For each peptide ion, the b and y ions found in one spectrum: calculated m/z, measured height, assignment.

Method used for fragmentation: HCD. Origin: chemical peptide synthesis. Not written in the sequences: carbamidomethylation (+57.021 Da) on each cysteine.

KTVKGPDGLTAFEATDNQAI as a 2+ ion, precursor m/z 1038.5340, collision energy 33
"132.102","2900" y1
"203.139","1300" y2
"230.150","1899" b2
"329.218","4799" b3
"331.198","2199" y3
"445.241","1600" y4
"457.313","8598" b4
"514.335","2700" b5
"534.806","2500" b11(2+)
"608.340","2300" b12(2+)
"672.862","4299" b13(2+)
"708.380","4699" b14(2+)
"726.414","8700" b7
"816.417","6298" b16(2+)
"873.439","6201" b17(2+)
"896.520","7201" b9
"937.468","5698" b18(2+)
"972.987","2300" b19(2+)
"974.487","5698" y19(2+)
"997.568","5497" b10
"1068.605","9999" b11
"1215.673","6899" b12
"1344.716","5097" b13
"1415.753","3701" b14

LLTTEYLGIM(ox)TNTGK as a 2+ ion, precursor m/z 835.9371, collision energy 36
"147.113","1305" y1
"204.134","2934" y2
"227.175","9999" b2
"305.182","4021" y3
"328.223","2174" b3
"419.225","3913" y4
"429.271","326" b4
"520.273","6957" y5
"558.313","761" b5
"667.308","5107" y6
"721.377","435" b6
"780.392","1522" y7
"837.413","8476" y8
"950.498","3479" y9
"1113.561","2282" y10
"1242.604","652" y11
"1343.651","543" y12
"1444.699","435" y13

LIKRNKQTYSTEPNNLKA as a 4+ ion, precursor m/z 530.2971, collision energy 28
"218.150","800" y2
"227.175","200" b2
"328.690","9999" y6(2+)
"331.234","500" y3
"382.565","200" b9(3+)
"411.575","100" b10(3+)
"445.277","1100" y4
"488.272","1500" b12(3+)
"491.811","200" b8(2+)
"520.623","100" b13(3+)
"559.320","1200" y5
"573.343","1000" b9(2+)
"596.651","100" b15(3+)
"616.859","1300" b10(2+)
"656.373","6201" y6
"667.383","3000" b11(2+)
"731.904","4499" b12(2+)
"785.415","200" y7
"837.452","100" b14(2+)

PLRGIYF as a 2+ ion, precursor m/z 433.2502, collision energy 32
"166.086","4699" y1
"211.144","200" b2
"269.179","500" b5(2+)
"329.150","600" y2
"350.711","200" b6(2+)
"367.245","300" b3
"424.267","1000" b4
"537.351","3999" b5
"655.356","700" y5
"700.414","1999" b6
"768.440","9999" y6

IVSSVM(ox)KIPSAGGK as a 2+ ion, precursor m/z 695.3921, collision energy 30
"147.113","1999" y1
"204.134","900" y2
"213.160","3798" b2
"261.156","1400" y3
"300.192","1300" b3
"332.193","500" y4
"387.224","600" b4
"419.225","900" y5
"452.750","1000" y9(2+)
"502.284","600" y10(2+)
"516.278","9999" y6
"545.800","1800" y11(2+)
"589.316","7797" y12(2+)
"629.362","2199" y7
"633.328","800" b6
"638.850","2900" y13(2+)
"757.457","1999" y8
"761.423","800" b7
"874.507","1899" b8
"904.492","2900" y9
"1003.560","700" y10
"1090.593","1000" y11
"1129.629","500" b11
"1177.625","3300" y12

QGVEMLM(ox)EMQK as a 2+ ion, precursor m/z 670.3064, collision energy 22
"147.113","4736" y1
"186.087","1578" b2
"275.171","2632" y2
"285.156","4736" b3
"406.212","1578" y3
"414.198","1578" b4
"463.711","526" y7(2+)
"535.254","4211" y4
"577.766","1053" y9(2+)
"682.290","8944" y5
"795.374","9999" y6
"926.414","5790" y7
"1055.457","6840" y8
"1193.500","1053" b10
"1211.547","526" y10

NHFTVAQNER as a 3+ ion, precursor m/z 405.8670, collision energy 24
"175.119","1600" y1
"252.109","3100" b2
"273.635","700" y4(2+)
"300.150","100" b5(2+)
"304.162","1200" y2
"309.154","1100" y5(2+)
"335.669","400" b6(2+)
"399.178","2600" b3
"418.204","9599" y3
"500.225","9301" b4
"546.263","9999" y4
"599.294","4799" b5
"617.300","7900" y5
"670.331","1899" b6
"716.369","200" y6
"798.389","100" b7

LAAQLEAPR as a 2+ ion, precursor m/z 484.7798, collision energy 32
"175.119","1700" y1
"185.128","8700" b2
"256.166","1400" b3
"272.172","2099" y2
"293.171","200" y5(2+)
"343.209","4399" y3
"357.201","400" y6(2+)
"384.224","1200" b4
"392.719","300" y7(2+)
"428.238","100" y8(2+)
"472.251","6298" y4
"497.308","100" b5
"585.336","9999" y5
"713.394","4299" y6
"784.431","8900" y7
"855.468","3798" y8

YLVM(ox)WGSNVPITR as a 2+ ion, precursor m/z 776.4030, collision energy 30
"175.119","1100" y1
"276.167","1000" y2
"277.155","7001" b2
"376.223","2800" b3
"389.251","300" y3
"486.303","9101" y4
"515.277","200" y9(2+)
"523.258","1800" b4
"585.372","1000" y5
"588.795","1600" y10(2+)
"638.329","500" y11(2+)
"699.415","1200" y6
"709.338","500" b5
"766.359","200" b6
"786.447","2600" y7
"843.468","9999" y8
"1029.548","9799" y9
"1066.503","700" b9
"1176.583","3401" y10
"1275.651","1400" y11
"1276.639","600" b11

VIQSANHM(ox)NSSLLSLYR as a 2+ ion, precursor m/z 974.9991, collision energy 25
"175.119","1000" y1
"338.182","500" y2
"341.218","700" b3
"451.266","600" y3
"538.298","3100" y4
"613.330","500" b6
"651.382","800" y5
"668.838","1000" y11(2+)
"725.859","900" y12(2+)
"750.389","2400" b7
"804.894","5497" y14(2+)
"868.923","9999" y15(2+)
"925.465","2500" y16(2+)
"1052.573","1100" y9
"1199.609","2300" y10
"1336.668","2500" y11
"1411.700","1100" b13
"1450.711","800" y12

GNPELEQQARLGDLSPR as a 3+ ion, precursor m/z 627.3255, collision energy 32
"172.072","1300" b2
"175.119","600" y1
"269.124","100" b3
"272.172","300" y2
"359.204","200" y3
"398.167","200" b4
"457.264","400" y8(2+)
"472.288","3701" y4
"492.783","800" y9(2+)
"556.812","900" y10(2+)
"587.315","300" y5
"618.820","200" b11(2+)
"620.841","3501" y11(2+)
"644.336","600" y6
"685.363","5600" y12(2+)
"741.905","9999" y13(2+)
"757.420","400" y7
"806.426","5000" y14(2+)
"853.429","200" b16(2+)
"854.952","6201" y15(2+)

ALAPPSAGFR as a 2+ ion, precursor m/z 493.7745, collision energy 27
"185.128","1800" b2
"256.166","600" b3
"317.669","800" y6(2+)
"366.195","9999" y7(2+)
"401.714","900" y8(2+)
"537.278","200" y5
"634.331","2199" y6
"731.383","3000" y7
"802.421","1200" y8